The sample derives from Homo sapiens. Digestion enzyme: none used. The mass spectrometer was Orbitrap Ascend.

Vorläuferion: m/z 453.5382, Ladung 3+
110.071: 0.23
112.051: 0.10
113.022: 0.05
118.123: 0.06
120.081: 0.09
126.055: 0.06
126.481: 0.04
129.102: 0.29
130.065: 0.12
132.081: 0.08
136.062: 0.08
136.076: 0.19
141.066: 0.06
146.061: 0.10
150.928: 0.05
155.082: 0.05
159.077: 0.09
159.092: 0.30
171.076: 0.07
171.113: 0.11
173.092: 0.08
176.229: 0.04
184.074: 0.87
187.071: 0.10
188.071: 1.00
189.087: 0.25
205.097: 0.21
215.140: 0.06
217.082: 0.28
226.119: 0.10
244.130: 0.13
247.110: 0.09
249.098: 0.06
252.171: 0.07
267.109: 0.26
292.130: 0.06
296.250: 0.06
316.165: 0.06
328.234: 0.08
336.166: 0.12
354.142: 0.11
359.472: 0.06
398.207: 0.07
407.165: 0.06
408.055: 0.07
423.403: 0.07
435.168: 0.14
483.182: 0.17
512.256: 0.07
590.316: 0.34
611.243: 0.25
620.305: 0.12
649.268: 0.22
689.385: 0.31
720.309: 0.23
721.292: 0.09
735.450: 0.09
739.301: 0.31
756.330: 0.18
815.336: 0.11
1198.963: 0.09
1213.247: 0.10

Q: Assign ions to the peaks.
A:
205.097 → y1 +W
292.130 → y2 +S
620.305 → y5 +KEA
267.109 → b2 +HE
354.142 → b3 +S
483.182 → b4 +E
611.243 → b5 +Q
739.301 → b6 +Q
249.098 → b2-H2O
721.292 → b6-H2O
110.071 → imm(H)
159.092 → imm(W)

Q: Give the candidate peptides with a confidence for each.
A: HESEQQKEASW [99%]

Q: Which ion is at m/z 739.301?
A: m/z 739.301 is b6: the first 6 residues (HESEQQ), charge 1+.

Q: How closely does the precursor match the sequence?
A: Error in ppm: +2.1 (calculated m/z 453.5372).